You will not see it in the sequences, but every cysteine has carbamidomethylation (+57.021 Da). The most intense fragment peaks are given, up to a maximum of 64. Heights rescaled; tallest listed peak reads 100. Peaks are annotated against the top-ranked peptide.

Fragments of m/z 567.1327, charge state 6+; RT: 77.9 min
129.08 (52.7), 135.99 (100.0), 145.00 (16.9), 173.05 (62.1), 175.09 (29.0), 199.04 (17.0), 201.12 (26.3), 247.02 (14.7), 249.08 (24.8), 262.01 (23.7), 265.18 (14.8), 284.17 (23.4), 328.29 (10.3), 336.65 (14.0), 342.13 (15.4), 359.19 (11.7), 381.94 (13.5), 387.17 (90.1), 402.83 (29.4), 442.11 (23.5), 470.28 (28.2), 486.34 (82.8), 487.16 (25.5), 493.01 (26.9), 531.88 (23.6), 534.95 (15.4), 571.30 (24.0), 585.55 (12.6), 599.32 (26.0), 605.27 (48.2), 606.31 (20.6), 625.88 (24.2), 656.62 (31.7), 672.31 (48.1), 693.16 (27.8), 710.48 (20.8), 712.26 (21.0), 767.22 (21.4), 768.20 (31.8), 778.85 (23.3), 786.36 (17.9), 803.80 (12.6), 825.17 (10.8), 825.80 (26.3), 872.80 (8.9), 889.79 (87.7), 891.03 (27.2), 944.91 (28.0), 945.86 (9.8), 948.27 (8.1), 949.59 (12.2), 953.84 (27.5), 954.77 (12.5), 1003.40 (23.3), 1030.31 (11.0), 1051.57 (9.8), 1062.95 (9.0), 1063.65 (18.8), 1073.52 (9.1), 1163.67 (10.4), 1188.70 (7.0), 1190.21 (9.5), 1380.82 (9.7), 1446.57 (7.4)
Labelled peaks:
175.09  y_1
710.48  y_11++
825.17  y_13++
889.79  y_14++
953.84  y_15++
1003.40  y_16++
778.85  y_19+++
387.17  b_3
486.34  b_4
599.32  b_5
1063.65  b_9
1051.57  y_8-NH3
1188.70  y_9-NH3
129.08  a_1
359.19  a_3
571.30  a_5
672.31  a_6
135.99  imm Y
487.16  b_4 iso1
Top hit: RTEVLTSLYEEAVKEDNTIHWTRPQKPR isolated at M+1
Probability: 0.45
Alternatives: RTEVLTSLYEEAVKEDN(deam)TIHWTRPQKPR 0.35; RTEVLTSLYEEAVKEDNTIHWTRPQ(deam)KPR 0.05
From protein: Alpha-2-macroglobulin (A2M, Q7SIH1); Position in protein: 1200-1227; Neutral mass: 3396.753 Da (M+1 peak)

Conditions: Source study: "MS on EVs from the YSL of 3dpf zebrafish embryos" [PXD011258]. Derived from Danio rerio. The digestion used trypsin. The fragmentation method was HCD, and the measurements were made on LTQ Orbitrap. Low-resolution MS/MS; allow 0.5 m/z on fragment masses.